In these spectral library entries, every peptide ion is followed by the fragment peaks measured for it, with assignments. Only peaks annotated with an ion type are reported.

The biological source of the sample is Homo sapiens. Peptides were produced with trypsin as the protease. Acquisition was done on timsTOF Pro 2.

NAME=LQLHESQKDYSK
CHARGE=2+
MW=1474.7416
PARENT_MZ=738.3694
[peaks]
#1 242.147[28] b_2
#2 397.209[20] y_3
#3 512.241[17] y_4
#4 617.801[18] y_10++
#5 838.403[28] y_7-NH3
#6 855.419[25] y_7
#7 1079.566[58] b_9
#8 1121.539[80] y_9
#9 1234.597[33] y_10
#10 1362.652[100] y_11
Assignment confidence: very high, 99%